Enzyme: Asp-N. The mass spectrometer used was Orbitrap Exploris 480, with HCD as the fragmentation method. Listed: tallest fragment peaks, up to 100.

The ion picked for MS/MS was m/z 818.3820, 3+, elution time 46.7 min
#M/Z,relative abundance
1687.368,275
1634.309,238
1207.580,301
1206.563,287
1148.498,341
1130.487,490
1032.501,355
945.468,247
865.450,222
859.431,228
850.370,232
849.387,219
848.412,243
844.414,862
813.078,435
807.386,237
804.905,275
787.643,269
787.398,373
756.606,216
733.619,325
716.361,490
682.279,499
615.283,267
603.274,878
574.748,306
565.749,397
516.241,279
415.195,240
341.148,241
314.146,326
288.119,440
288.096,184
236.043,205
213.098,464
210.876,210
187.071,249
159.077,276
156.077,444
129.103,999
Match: DATAEGHPAGPGSVSSSTGAISTTTGH
Reliability: 99%
Modifications: none; Mass error: +5.7 ppm; Cleavages seen: 17 of 26; Observed mass: 2452.124 Da; Cleavage: one end was not made by the enzyme; Order not shown by the fragments: D1-A2, A4-H7, P8-A9, G10-S13
Ion assignments: y_1 = 156.08, y_2 = 213.10, y_3 = 314.15, y_4 = 415.20, y_5 = 516.24, y_6 = 603.27, y_7 = 716.36, y_8 = 787.40, y_9 = 844.41, y_10 = 945.47, y_11 = 1032.50, y_13 = 1206.56, b_2 = 187.07, b_3 = 288.12, b_7 = 682.28, b_9 = 850.37, b_13 = 1148.50, b_13^2+ = 574.75, b_4-H2O = 341.15, b_13-H2O = 1130.49, b_13-H2O^2+ = 565.75, b_14-H2O^2+ = 615.28, a_2 = 159.08